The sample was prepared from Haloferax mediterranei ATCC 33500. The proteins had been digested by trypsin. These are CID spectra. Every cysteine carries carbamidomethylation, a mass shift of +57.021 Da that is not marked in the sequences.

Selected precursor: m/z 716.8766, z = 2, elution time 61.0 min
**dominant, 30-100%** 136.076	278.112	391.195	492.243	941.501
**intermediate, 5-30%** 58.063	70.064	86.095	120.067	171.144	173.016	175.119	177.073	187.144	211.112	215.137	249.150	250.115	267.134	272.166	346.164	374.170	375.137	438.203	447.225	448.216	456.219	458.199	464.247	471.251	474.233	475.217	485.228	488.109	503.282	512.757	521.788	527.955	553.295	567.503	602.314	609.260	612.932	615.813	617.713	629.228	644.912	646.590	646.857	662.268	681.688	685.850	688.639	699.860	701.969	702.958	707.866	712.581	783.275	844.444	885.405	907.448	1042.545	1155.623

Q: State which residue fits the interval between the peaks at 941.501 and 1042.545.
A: Difference 101.044, in line with threonine (T) (residue mass 101.048).

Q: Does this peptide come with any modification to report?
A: None to report.

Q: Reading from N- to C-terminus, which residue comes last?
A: Residue: arginine (R).

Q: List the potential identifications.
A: YNLTPEIQEGIR
Conf.: confident

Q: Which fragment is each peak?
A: 70.064 immonium P | 86.095 immonium L/I | 136.076 immonium Y | 175.119 y1 | 187.144 LT-CO internal | 215.137 LT internal | 250.115 a2 | 278.112 b2 | 374.170 b3-NH3 | 391.195 b3 | 464.247 a4 | 471.251 y8 2+ | 474.233 b4-H2O | 475.217 b4-NH3 | 492.243 b4 | 602.314 y5 | 707.866 parent-H2O 2+ | 844.444 y7 | 941.501 y8 | 1042.545 y9 | 1155.623 y10